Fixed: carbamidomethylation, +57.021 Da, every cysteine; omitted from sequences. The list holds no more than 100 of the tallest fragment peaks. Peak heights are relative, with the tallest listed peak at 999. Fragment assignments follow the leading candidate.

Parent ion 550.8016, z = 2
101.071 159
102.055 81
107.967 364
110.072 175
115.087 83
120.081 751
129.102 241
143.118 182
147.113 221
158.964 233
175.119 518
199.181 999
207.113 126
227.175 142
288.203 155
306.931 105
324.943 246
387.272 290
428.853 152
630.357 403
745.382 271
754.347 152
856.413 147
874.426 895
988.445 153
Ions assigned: immonium Q 101.07 | immonium E 102.06 | y1 175.12 | a2 199.18 | b2 227.18 | y2 288.20 | y3 387.27 | y5 630.36 | y6 745.38 | y7-H2O 856.41 | y7 874.43
Candidates, best first:
- LIEDQDVLR | 0.99
Molecular formula: C47H81N13O17; Intensity explained: 56%; Bond coverage: 6 of 8; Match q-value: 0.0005; Protein: S-acyl fatty acid synthase thioesterase, medium chain (Olah, P08635); Position in protein: 166-174; Protein's organism: Rattus norvegicus; Observed mass: 1099.589 Da; Stretches of unproven order: Q5-D6

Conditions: The sample derives from Rattus norvegicus. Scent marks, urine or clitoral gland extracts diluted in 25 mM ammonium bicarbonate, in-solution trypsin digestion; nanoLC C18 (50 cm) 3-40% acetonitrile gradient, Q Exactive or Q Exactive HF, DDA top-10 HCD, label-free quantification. Conditions of this sample: method: nanoLC-MS/MS, data-dependent acquisition, label-free. Peptides were generated by digestion with trypsin.